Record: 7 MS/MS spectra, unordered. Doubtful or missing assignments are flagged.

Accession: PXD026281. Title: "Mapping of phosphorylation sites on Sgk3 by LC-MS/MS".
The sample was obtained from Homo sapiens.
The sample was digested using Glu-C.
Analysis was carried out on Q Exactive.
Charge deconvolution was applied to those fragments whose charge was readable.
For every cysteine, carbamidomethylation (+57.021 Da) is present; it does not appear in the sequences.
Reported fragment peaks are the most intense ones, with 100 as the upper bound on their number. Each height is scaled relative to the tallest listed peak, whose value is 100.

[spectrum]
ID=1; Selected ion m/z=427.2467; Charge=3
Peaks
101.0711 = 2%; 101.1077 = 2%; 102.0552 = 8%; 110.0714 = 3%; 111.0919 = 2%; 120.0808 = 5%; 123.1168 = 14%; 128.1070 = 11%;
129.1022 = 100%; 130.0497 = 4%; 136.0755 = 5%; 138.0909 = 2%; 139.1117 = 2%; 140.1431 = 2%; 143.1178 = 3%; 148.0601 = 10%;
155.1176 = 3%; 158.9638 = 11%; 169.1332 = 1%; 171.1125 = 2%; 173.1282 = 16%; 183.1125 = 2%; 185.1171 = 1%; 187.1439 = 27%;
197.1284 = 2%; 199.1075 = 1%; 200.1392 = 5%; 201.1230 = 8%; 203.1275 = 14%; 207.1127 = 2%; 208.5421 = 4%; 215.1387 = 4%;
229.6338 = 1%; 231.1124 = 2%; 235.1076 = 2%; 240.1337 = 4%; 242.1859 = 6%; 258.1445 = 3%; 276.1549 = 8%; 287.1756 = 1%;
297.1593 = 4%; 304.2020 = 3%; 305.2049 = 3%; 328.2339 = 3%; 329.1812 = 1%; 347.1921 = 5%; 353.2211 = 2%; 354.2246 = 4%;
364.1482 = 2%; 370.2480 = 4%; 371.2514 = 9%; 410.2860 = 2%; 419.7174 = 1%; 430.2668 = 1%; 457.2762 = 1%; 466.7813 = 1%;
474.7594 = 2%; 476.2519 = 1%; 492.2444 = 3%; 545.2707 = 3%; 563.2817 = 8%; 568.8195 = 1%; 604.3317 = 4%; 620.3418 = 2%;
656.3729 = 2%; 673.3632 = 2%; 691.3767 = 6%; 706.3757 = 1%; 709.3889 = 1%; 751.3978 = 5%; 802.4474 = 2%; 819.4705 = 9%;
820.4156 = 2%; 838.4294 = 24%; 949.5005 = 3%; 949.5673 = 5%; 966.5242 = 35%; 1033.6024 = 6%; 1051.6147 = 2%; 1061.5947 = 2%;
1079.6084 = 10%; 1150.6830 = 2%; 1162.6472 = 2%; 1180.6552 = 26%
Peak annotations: y1 +E 148.0601, y2 +K 276.1549, y3 +A 347.1921, y5 +EK 604.3317, y6 +F 751.3978, y7 +S 838.4294, y7++ 419.7174, y8 +K 966.5242, y9 +L 1079.6084, y10 +T 1180.6552, b2 +VT 201.1230, y1-H2O 130.0497, y2-H2O 258.1445, y3-H2O 329.1812, y4-H2O 457.2762, y4-NH3++ 229.6338, y7-H2O 820.4156, y8-NH3 949.5005, y8-H2O++ 474.7594, y9-H2O 1061.5947, y10-H2O 1162.6472, b2-H2O 183.1125, a2 173.1282, int. KAK 328.2339, int. SFE 364.1482, int. TLKS 430.2668, int. FEKA 476.2519, int. KSFE 492.2444, immonium K 101.1077, immonium E 102.0552, immonium F 120.0808
Peptide: VTLKSFEKAKE 99%

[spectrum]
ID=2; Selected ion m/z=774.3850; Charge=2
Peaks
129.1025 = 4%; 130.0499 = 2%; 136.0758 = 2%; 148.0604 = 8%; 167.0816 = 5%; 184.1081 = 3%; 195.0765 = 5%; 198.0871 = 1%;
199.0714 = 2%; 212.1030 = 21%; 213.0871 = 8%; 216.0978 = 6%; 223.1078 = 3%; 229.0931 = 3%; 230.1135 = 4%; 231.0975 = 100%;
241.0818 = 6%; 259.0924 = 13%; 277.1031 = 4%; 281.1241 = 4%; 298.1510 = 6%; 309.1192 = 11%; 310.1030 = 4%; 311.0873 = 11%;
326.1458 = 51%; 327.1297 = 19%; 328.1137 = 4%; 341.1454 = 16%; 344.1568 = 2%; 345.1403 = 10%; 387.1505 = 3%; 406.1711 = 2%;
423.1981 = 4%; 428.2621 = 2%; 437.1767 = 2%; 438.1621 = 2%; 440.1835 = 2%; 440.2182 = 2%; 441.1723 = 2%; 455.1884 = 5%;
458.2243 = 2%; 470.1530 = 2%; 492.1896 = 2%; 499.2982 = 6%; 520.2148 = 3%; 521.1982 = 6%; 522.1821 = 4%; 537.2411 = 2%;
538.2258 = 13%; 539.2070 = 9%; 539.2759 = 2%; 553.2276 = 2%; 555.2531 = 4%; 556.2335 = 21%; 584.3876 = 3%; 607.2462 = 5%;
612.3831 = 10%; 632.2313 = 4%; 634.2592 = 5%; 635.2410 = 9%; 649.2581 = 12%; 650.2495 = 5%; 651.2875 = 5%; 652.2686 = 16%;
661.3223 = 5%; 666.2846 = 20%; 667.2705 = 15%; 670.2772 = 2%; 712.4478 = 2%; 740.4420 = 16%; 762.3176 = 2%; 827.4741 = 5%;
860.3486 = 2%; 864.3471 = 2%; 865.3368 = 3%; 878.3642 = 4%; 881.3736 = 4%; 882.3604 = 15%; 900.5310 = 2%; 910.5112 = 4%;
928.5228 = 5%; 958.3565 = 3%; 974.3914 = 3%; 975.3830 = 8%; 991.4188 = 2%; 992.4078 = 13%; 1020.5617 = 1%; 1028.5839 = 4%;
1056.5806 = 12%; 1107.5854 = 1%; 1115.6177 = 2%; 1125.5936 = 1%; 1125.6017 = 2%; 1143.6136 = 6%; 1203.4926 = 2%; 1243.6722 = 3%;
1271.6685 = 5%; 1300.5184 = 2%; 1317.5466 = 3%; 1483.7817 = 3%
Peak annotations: y1 +E 148.0604, y2 +E 277.1031, y4 +SQ 492.1896, b4 428.2621, b5 +A 499.2982, b6 +L 612.3831, b7 +Q 740.4420, b8 +S 827.4741, b9 +T 928.5228, b10 +Q 1056.5806, b11 +S 1143.6136, b12 +Q 1271.6685, y1-H2O 130.0499, y2-H2O 259.0924, y3-H2O 387.1505, b9-H2O 910.5112, b11-H2O 1125.6017, a6 584.3876, a7 712.4478, a9 900.5310, a10 1028.5839, a11 1115.6177, a12 1243.6722
Peptide: LRSAALQSTQSQEE 90%

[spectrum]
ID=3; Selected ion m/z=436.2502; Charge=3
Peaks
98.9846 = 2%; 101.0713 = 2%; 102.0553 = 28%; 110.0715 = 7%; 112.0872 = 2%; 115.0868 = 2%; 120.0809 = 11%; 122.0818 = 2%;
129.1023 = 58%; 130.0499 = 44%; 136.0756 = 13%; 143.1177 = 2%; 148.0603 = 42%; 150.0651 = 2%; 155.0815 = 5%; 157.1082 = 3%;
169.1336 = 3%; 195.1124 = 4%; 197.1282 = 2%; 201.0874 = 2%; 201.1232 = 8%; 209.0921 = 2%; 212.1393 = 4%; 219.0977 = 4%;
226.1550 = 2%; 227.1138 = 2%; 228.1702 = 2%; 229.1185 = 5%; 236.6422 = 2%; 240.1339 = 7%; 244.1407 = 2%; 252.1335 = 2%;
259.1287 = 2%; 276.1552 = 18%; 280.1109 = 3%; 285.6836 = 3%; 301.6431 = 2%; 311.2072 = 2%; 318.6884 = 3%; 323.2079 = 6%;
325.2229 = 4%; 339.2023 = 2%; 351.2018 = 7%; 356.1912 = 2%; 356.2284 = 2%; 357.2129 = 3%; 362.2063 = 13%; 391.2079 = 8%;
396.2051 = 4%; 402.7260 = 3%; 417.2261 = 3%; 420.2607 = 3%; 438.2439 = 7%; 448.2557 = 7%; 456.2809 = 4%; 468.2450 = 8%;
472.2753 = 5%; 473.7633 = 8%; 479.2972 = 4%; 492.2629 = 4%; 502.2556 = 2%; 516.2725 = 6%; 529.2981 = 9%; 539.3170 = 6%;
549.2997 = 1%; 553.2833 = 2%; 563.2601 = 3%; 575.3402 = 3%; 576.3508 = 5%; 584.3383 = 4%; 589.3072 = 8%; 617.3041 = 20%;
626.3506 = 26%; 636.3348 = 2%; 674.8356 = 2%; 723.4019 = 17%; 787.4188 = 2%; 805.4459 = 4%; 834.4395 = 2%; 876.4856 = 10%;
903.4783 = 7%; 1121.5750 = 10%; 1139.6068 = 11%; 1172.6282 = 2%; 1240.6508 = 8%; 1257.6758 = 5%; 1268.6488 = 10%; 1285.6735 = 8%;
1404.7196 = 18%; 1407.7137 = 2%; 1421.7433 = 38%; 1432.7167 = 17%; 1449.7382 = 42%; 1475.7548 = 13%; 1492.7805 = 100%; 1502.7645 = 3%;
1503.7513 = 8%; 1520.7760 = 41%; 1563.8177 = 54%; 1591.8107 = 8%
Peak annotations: y1 +E 148.0603, y2 +K 276.1552, y4 +PV 472.2753, y4++ 236.6422, y5 +G 529.2981, y6 +P 626.3506, y7 +P 723.4019, y7++ 362.2063, b2 +VE 229.1185, b3 +K 357.2129, b4 +V 456.2809, b5 +Q 584.3383, y1-H2O 130.0499, y2-NH3 259.1287, y8-NH3 834.4395, y8-H2O++ 417.2261, b3-H2O 339.2023, a2 201.1232, int. PPG 252.1335, int. PVK 325.2229, int. PGPV 351.2018, int. KVQ 356.2284, int. PPGPV 448.2557, int. PGPVK 479.2972, int. PPGPVK 576.3508, immonium Q 101.0713, immonium E 102.0553
Peptide: VEKVQPPGPVKE 99%

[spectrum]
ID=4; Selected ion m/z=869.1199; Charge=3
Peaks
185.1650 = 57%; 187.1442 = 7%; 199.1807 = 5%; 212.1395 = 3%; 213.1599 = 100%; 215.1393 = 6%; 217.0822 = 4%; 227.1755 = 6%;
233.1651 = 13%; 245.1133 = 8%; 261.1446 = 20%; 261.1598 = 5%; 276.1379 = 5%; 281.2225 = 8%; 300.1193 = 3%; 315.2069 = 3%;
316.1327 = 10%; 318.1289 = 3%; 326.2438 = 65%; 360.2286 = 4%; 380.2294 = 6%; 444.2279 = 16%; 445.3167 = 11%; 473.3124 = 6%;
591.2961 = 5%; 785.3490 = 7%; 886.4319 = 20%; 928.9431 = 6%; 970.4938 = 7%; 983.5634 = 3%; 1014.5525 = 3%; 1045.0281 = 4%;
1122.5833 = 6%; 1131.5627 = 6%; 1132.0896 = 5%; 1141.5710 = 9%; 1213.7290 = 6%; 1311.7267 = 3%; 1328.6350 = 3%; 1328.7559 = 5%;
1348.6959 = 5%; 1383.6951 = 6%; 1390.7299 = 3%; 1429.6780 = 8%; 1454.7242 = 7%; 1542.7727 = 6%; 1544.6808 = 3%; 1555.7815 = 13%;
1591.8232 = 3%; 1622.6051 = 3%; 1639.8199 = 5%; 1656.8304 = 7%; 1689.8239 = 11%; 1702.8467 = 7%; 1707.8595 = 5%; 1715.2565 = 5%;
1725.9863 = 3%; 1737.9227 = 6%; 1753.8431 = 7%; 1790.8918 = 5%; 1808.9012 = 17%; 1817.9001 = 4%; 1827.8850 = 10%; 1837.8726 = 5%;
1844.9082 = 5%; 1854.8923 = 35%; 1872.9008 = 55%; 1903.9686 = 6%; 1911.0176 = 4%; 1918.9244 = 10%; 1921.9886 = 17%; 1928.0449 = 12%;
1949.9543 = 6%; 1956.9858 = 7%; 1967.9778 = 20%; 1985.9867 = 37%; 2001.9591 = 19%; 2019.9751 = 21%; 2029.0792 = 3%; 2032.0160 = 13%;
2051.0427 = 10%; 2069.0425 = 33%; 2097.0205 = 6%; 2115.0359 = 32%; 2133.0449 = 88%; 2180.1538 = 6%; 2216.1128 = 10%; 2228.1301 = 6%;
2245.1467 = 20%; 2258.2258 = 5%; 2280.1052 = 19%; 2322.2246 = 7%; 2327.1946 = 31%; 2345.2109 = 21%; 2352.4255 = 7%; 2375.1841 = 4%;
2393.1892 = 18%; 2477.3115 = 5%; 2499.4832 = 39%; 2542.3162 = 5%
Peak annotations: y2 +LE 261.1446, y12 1348.6959, y15 +PED 1689.8239, y16 +K 1817.9001, y19 +PAM[+15.9949] 2133.0449, y20 +F 2280.1052, y21 +L 2393.1892, b2 +VL 213.1599, b3 +L 326.2438, b4 +F 473.3124, b18++ 1014.5525, b20++ +TD 1122.5833, b21 +T 2345.2109, y19-CH4SO 2069.0425, y19-H2O 2115.0359, y20-CH4SO 2216.1128, y21-H2O 2375.1841, b20-CH4SO 2180.1538, b21-H2O 2327.1946, a2 185.1650, a4 445.3167, int. TTD-H2O 300.1193, int. PAM[+15.9949] 316.1327, int. TTD 318.1289, int. PAM[+15.9949]K 444.2279
Peptide: VLLFPAM[+15.9949]KPEDKKENVATTDTLE 90%

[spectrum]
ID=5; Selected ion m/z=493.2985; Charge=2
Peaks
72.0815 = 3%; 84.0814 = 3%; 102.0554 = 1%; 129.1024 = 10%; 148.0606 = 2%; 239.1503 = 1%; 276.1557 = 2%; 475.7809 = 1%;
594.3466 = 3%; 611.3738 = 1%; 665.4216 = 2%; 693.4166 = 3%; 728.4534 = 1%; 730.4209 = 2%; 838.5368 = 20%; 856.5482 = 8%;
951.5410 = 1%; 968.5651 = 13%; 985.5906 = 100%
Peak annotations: y1 +E 148.0606, y2 +K 276.1557, y6 730.4209, b5 611.3738, b7 +VK 838.5368, b2-NH3 239.1503, b5-NH3 594.3466, b6-NH3 693.4166, precursor 985.5906, immonium V 72.0815, immonium K-NH3 84.0814, immonium E 102.0554
Peptide: VRARQVKE 99%

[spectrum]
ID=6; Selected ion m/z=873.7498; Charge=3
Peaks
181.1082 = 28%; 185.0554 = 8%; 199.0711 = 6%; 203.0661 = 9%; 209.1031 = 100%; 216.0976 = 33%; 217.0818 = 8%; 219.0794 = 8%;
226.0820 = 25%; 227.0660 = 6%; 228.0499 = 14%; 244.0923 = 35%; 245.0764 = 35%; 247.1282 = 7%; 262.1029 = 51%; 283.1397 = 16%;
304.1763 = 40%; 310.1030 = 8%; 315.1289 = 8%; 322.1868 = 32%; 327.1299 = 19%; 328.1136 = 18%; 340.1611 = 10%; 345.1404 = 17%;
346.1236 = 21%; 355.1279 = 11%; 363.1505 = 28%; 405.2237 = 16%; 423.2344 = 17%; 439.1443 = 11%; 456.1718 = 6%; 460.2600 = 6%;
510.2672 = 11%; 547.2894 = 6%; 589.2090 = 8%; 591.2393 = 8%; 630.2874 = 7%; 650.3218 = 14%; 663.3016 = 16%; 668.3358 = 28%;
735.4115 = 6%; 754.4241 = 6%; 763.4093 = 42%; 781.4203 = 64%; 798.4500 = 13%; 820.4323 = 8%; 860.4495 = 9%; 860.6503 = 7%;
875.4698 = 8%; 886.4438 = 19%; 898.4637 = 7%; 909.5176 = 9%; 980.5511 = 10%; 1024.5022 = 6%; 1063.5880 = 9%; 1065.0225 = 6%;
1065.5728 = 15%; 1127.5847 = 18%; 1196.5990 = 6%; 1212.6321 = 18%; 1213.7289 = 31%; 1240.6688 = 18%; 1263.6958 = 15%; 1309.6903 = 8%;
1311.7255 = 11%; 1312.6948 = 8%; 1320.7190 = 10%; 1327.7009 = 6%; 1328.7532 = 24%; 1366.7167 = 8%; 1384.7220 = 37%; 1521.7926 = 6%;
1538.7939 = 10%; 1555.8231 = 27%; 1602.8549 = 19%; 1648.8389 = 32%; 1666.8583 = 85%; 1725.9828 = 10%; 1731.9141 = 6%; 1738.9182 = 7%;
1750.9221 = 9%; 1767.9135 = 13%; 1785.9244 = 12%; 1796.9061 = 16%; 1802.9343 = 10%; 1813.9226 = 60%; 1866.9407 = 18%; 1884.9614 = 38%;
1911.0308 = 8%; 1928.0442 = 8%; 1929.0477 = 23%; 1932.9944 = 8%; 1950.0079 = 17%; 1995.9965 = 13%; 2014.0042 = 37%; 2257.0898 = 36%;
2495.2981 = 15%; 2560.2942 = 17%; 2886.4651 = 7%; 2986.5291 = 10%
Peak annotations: y2 +NE 262.1029, y3 +T 363.1505, b2 +HA 209.1031, b3 +L 322.1868, b4 +T 423.2344, b5 +S 510.2672, b7 +GT 668.3358, b8 +I 781.4203, b9 +K 909.5176, b10 +A 980.5511, b11 +M[+15.9949] 1127.5847, b12 +L 1240.6688, b13 +S 1327.7009, b14 +G 1384.7220, b16 +PG 1538.7939, b17 +Q 1666.8583, b18 +F 1813.9226, b19 +A 1884.9614, b20 +E 2014.0042, b22 +NE 2257.0898, y2-H2O 244.0923, y2-NH3 245.0764, y3-H2O 345.1404, y3-NH3 346.1236, y5-NH3 589.2090, b3-H2O 304.1763, b4-H2O 405.2237, b7-H2O 650.3218, b8-H2O 763.4093, b11-CH4SO 1063.5880, b13-CH4SO 1263.6958, b13-H2O 1309.6903, b14-CH4SO 1320.7190, b14-H2O 1366.7167, b17-CH4SO 1602.8549, b17-H2O 1648.8389, b18-NH3 1796.9061, b18-H2O++ 898.4637, b19-H2O 1866.9407, b20-CH4SO 1950.0079, b20-H2O 1995.9965, a2 181.1082, a18 1785.9244, int. TN 216.0976, int. AM[+15.9949] 219.0794, int. PGQ 283.1397, int. AEN 315.1289, int. GPGQ 340.1611, int. IKAM[+15.9949] 460.2600, int. PGQFAE 630.2874
Peptide: HALTSGTIKAM[+15.9949]LSGPGQFAENETNE 99%

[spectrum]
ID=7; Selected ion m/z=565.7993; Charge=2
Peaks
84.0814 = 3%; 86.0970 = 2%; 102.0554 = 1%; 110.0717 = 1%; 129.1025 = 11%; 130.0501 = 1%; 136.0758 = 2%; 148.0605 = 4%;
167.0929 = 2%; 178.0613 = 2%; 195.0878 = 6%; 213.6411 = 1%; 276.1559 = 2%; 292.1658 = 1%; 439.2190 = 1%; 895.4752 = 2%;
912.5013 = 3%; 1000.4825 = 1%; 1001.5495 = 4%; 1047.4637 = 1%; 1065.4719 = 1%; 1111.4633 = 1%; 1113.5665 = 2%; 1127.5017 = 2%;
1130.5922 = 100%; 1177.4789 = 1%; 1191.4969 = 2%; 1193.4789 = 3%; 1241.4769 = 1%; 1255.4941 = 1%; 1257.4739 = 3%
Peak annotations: y1 +E 148.0605, b8 912.5013, y1-H2O 130.0501, y9-NH3 1000.4825, b8-NH3 895.4752, precursor 1130.5922, immonium L/I 86.0970, immonium E 102.0554
Peptide: IAQRSRAEAE 60%